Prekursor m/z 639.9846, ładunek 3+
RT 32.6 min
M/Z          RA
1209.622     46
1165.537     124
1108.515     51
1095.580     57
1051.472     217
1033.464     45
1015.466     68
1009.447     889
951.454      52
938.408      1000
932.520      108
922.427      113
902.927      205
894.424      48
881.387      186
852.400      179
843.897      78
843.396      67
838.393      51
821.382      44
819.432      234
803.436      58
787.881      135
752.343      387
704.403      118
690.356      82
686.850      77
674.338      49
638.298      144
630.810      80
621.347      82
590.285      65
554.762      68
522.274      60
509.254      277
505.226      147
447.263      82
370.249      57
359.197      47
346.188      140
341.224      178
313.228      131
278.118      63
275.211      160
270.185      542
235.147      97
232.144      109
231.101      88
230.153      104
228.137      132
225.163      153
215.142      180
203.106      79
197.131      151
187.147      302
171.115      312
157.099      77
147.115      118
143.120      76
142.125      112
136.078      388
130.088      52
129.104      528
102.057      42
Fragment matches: [(102.057, "Imm-E"), (129.104, "y1-18"), (130.088, "y1-17"), (136.078, "Imm-Y"), (147.115, "y1"), (187.147, "a2"), (197.131, "b2-18"), (215.142, "b2"), (275.211, "y2"), (447.263, "y4"), (686.850, "y11^2"), (704.403, "y6"), (787.881, "y13^2"), (819.432, "y7"), (843.396, "y14-18^2"), (843.897, "y14-17^2"), (852.400, "y14^2"), (902.927, "y15^2"), (932.520, "y8"), (1095.580, "y9"), (1209.622, "y10")]
Interpretation: ITESDYNYIN[Deamidated]EKGDKK
Conf.: very strong
Error: +16.5 ppm
Explained intensity: 32%
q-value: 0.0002
Protein match: Extracellular electron transfer flavoprotein PplA (pplA, A0AAW9K6Z1)
Position in protein: 94-109
Organism: Carnobacterium maltaromaticum
Measured neutral mass: 1916.932 Da
Residues the ladder does not order: S4-D5, E11-K12, G13-D14

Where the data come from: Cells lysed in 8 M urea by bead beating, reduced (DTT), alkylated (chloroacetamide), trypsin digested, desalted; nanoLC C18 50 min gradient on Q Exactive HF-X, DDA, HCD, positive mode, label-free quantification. Sample conditions: material: bacterial cells; medium: meat simulation medium; time: exponential growth phase. Cleaved with trypsin. Measured on Q Exactive HF-X (HCD).